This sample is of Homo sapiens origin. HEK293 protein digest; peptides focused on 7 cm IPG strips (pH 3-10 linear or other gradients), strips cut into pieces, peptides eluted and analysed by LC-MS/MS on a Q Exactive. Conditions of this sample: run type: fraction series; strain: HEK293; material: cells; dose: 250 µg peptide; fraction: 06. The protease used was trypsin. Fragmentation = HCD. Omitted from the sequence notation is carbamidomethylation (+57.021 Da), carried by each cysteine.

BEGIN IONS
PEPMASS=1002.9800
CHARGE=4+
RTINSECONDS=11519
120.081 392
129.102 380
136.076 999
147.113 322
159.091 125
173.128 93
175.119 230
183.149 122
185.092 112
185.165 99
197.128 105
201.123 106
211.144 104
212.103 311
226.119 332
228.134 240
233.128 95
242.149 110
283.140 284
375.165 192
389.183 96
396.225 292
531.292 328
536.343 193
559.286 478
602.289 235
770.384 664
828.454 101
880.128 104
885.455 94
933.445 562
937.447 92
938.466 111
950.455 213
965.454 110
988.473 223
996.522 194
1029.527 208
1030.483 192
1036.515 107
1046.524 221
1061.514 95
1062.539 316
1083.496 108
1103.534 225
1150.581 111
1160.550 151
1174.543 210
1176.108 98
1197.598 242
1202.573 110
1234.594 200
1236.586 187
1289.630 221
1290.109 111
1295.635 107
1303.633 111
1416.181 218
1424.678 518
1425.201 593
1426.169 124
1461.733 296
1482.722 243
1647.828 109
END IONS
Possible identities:
- PQGLYPNYLNPSSGQ[Deamidated]WGQHHVSVGGLGDSFYEYLLK - 50%
- PQGLYPNYLN[Deamidated]PSSGQWGQHHVSVGGLGDSFYEYLLK - 15%
- PQGLYPNYLNPSSGQWGQHHVSVGGLGDSFYEYLLK isolated at M+1 - 15%
- PQGLYPNYLNPSSGQWGQ[Deamidated]HHVSVGGLGDSFYEYLLK - 10%
Protein match: Mannosyl-oligosaccharide 1,2-alpha-mannosidase IA (MAN1A1, P33908)
Location: 386-421
Protein's organism: Homo sapiens
Precursor neutral mass: 4007.891 Da
Ion assignments for the leading candidate:
147.113 → y1
536.343 → y4
828.454 → y6
1062.539 → y8
1234.594 → y10
1461.733 → y13
1647.828 → y15
1103.534 → y20²⁺
1289.630 → y23²⁺
1425.201 → y26²⁺
950.455 → y26³⁺
988.473 → y27³⁺
226.119 → b2
283.140 → b3
396.225 → b4
559.286 → b5
770.384 → b7
933.445 → b8
1046.524 → b9
129.102 → y1-H2O
1160.550 → y9-NH3
1416.181 → y26-H2O²⁺
531.292 → a5
185.092 → int(PS)
212.103 → int(PN)
228.134 → int(LN)
375.165 → int(YPN)
602.289 → int(PNYLN)
120.081 → Imm-F
136.076 → Imm-Y
159.091 → Imm-W